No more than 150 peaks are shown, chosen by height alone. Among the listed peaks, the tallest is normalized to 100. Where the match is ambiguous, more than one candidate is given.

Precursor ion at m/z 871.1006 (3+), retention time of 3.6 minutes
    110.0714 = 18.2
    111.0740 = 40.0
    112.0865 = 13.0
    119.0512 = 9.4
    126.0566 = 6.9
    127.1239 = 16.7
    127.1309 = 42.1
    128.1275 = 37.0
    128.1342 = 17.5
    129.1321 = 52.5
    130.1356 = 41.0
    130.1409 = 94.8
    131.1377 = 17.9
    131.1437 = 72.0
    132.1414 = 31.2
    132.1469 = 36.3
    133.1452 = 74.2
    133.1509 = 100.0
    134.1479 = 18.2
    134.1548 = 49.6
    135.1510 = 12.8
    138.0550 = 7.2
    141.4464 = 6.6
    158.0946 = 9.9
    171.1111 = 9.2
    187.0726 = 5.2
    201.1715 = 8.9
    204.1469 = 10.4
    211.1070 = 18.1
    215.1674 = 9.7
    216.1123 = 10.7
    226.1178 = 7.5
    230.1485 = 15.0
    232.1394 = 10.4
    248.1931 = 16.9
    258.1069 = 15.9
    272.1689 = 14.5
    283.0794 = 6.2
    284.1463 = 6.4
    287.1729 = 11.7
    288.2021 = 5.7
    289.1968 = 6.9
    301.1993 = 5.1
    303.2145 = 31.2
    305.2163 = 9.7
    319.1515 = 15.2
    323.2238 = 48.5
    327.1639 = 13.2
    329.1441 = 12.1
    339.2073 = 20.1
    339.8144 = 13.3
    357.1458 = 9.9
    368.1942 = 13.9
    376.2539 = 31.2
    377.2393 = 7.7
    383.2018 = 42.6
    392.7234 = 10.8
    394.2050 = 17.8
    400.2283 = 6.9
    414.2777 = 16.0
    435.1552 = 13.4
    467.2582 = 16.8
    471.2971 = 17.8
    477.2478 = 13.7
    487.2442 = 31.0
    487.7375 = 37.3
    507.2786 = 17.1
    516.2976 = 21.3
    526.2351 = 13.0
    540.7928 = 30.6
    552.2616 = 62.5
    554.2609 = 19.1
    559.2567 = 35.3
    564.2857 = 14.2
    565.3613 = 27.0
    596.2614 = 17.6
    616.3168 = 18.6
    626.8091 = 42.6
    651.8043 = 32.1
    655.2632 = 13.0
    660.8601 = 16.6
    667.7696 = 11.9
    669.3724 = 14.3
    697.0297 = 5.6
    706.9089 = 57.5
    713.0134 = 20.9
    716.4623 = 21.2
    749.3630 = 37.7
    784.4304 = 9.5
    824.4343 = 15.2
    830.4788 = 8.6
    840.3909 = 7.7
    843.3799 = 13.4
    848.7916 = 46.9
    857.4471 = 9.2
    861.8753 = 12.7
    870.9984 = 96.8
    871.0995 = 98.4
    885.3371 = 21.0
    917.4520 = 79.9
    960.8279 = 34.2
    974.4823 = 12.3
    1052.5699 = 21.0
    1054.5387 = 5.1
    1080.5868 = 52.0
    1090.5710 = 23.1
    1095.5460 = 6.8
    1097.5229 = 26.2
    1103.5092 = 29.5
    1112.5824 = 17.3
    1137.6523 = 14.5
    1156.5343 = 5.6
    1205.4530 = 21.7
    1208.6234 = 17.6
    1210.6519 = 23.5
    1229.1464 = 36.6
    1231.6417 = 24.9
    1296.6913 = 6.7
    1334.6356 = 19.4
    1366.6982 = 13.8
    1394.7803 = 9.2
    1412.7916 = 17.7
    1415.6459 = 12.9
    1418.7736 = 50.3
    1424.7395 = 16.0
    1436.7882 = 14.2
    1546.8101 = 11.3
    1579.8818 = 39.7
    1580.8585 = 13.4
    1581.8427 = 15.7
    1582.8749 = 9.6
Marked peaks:
400.2283	y4
784.4304	y8
392.7234	y8^2
1080.5868	y11 +PQA
540.7928	y11^2
1208.6234	y12 +Q
1366.6982	y14 +AS
749.3630	b4
917.4520	b6 +PA
974.4823	b7 +G
1103.5092	b8 +E
158.0946	y1-17
383.2018	y4-17
669.3724	y7-18
1156.5343	b9-18
871.0995	p^3
112.0865	imm(R-17)
305.2163	intact tag
127.1239	tag reporter
127.1309	tag reporter
128.1275	tag reporter
128.1342	tag reporter
129.1321	tag reporter
130.1356	tag reporter
130.1409	tag reporter
131.1377	tag reporter
131.1437	tag reporter
132.1414	tag reporter
132.1469	tag reporter
133.1452	tag reporter
133.1509	tag reporter
134.1479	tag reporter
134.1548	tag reporter
135.1510	tag reporter
Leading candidate: [+304.2071]-EEEGPAGEAAASQPQAPTSVPGAR
Conf.: 90%
Competing matches: -
PTMs: a TMTpro tag on the N-terminus | Matched intensity: 39% | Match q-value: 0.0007 | Observed mass: 2610.280 Da | Order not shown by the fragments: E1-G4, P5-A6, A11-S12, P14-A16, P17-V20, P21-R24

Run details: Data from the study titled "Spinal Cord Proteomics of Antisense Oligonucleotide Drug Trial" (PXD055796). The sample originates from Homo sapiens. Experimental condition: run type: fraction series; material: spinal cord tissue; extract: high-pH reversed-phase peptide fraction; fraction: 23. Protease: trypsin. Data were collected with HCD fragmentation on Orbitrap Astral.